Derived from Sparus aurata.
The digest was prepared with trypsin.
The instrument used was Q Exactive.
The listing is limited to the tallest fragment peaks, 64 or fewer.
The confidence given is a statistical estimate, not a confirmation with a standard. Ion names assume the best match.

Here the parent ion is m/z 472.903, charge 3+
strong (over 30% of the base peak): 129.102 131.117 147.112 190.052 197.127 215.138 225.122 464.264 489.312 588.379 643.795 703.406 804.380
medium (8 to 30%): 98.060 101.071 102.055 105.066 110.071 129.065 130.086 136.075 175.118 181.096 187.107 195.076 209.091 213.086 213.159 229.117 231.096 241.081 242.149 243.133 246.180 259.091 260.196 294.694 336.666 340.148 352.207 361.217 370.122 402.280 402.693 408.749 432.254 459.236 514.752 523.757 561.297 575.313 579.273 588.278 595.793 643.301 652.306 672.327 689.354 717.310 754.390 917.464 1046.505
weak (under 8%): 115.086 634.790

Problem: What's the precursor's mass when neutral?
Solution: 1415.687 Da, which is the difference m/z − 1.00728 multiplied by 3.

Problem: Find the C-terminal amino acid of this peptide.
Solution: The residue is lysine (K).

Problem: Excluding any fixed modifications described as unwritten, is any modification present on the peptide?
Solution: No modifications to list.

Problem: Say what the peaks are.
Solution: [(101.071, "immonium Q"), (102.055, "immonium E"), (129.102, "y1-H2O"), (130.086, "y1-NH3"), (147.112, "y1"), (225.122, "b2-NH3"), (242.149, "b2"), (336.666, "y5-NH3++"), (402.693, "y6++"), (432.254, "y3"), (459.236, "y7++"), (514.752, "y8-H2O++"), (523.757, "y8++"), (561.297, "y4"), (579.273, "y9-H2O++"), (588.278, "y9++"), (643.301, "y10-H2O++"), (643.795, "y10-NH3++"), (652.306, "y10++"), (672.327, "y5-NH3"), (689.354, "y5"), (804.380, "y6"), (917.464, "y7"), (1046.505, "y8")]

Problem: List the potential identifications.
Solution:
1. LQEELDQEREK (0.99)

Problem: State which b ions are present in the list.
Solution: b2.

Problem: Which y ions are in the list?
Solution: y1, y3, y4, y5, y6, y7, y8, y9 and y10.

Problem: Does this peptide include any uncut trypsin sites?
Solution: Total missed: 1 (after R9).

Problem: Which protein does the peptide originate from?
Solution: AIG1-type G domain-containing protein (A0A671UBE0), residues 855 to 865.